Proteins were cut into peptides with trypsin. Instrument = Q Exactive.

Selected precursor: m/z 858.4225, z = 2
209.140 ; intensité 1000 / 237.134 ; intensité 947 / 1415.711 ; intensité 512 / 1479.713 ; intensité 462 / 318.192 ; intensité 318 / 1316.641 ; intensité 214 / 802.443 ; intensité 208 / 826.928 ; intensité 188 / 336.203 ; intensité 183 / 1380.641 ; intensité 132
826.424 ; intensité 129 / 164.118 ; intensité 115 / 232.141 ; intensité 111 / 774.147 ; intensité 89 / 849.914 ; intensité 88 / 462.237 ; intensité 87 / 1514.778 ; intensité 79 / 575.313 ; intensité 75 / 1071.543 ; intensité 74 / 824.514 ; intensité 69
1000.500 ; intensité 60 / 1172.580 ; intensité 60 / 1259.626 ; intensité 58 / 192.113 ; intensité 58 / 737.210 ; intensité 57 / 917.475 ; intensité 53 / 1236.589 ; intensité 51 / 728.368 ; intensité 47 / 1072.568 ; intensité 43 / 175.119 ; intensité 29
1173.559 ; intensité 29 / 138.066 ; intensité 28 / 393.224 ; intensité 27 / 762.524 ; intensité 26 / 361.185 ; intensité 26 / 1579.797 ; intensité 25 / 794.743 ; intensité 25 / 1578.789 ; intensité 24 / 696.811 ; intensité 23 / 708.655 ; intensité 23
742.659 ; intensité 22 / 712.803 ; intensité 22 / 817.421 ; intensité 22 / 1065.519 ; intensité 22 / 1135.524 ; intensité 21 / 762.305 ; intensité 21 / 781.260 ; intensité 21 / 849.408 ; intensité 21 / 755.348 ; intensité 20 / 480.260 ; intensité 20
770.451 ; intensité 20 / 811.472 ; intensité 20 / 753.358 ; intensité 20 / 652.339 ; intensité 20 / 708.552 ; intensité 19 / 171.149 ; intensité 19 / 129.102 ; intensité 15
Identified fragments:
175.119 → y1
232.141 → y2
361.185 → y3
462.237 → y4
575.313 → y5
802.443 → y7
917.475 → y8
1135.524 → y10
1236.589 → y11
1380.641 → y13
1479.713 → y14
1578.789 → y15
237.134 → b2
336.203 → b3
393.224 → b4
480.260 → b5
652.339 → b7
1000.500 → y9-CH4SO
1071.543 → y10-CH4SO
1259.626 → y12-CH4SO
1316.641 → y13-CH4SO
1415.711 → y14-CH4SO
1514.778 → y15-CH4SO
318.192 → b3-H2O
209.140 → a2
826.424 → p-CH4SO^2+
849.408 → p-H2O^2+
849.914 → p-NH3^2+
826.928 → p-CH4SO^2+ isotope
1579.797 → y15 isotope
Rank 1: HVVGSTAM(ox)DQVLTEGR - 99%
Monoisotopic mass: 1714.8308 Da
Share of listed intensity explained: 85%
Backbone bonds with an ion: 14 of 15
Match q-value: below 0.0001